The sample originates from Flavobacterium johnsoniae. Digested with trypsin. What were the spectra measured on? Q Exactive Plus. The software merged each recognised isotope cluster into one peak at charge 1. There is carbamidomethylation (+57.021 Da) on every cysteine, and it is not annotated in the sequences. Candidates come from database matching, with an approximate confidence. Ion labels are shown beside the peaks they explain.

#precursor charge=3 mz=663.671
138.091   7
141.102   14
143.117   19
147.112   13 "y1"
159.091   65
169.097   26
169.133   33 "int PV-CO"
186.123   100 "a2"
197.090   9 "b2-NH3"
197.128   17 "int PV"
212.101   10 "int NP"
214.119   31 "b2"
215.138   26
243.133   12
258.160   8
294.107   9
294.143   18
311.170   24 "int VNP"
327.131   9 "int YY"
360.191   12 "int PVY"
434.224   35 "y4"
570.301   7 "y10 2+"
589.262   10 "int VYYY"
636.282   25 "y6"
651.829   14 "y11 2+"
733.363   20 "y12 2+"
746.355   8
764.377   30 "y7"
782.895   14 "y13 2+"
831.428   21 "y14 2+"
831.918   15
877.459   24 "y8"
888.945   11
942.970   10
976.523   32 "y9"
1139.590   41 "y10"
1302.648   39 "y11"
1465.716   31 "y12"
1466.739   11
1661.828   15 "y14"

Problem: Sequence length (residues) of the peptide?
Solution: Number of residues: 17.

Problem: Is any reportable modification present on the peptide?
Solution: No, none.

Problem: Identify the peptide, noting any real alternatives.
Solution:
1. NVNPVYYYVIKSDTGEK - confident

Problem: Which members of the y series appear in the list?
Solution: y1, y4, y6, y7, y8, y9, y10, y11, y12, y13 and y14.

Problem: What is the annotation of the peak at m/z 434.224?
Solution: The signal at m/z 434.224 corresponds to y4, namely the last 4 residues (TGEK), charge 1+.

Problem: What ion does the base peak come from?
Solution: Ion: a2. m/z: 186.123. Corresponds to the first 2 residues (NV), charge 1+, minus CO.